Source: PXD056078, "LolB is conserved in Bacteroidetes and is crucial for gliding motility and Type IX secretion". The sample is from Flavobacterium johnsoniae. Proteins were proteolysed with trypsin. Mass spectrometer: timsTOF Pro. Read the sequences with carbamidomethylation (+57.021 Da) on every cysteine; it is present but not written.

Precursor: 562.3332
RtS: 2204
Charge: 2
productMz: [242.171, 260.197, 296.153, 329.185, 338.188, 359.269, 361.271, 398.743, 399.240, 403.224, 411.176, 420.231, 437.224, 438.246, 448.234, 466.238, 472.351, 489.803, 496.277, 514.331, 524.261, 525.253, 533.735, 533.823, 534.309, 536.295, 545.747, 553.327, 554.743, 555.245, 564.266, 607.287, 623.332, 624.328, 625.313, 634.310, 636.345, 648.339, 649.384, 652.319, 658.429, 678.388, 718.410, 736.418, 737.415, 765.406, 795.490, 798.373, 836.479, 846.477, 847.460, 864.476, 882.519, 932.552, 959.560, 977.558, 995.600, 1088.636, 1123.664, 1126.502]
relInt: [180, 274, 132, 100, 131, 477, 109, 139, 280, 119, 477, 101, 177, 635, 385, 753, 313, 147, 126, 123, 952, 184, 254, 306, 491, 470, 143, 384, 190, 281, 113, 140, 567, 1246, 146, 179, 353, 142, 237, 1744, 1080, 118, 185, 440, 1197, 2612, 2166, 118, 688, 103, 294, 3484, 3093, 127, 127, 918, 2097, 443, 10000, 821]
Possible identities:
- GALSHWIVIK [99%]
Mods: none; Formula: C54H86N14O12; Mass error: -2.8 ppm; Matched intensity: 83%; Bond coverage: 9 of 9; Protein match: Hydrogenase (BKM63_22915, A0A1J7CJ95); Taxon: Flavobacterium johnsoniae; Observed mass: 1122.652 Da
Matched peaks: 260.197: y2; 329.185: b4; 359.269: y3; 399.240: internal-WIV; 411.176: internal-SHW; 438.246: a5; 448.234: b5-H2O; 466.238: b5; 472.351: y4; 524.261: internal-LSHW; 533.823: y9++; 536.295: internal-HWIV; 553.327: p-H2O++; 624.328: a6; 634.310: b6-H2O; 652.319: b6; 658.429: y5; 737.415: a7; 765.406: b7; 795.490: y6; 836.479: a8; 846.477: b8-H2O; 864.476: b8; 882.519: y7; 959.560: b9-H2O; 977.558: b9; 995.600: y8; 1123.664: p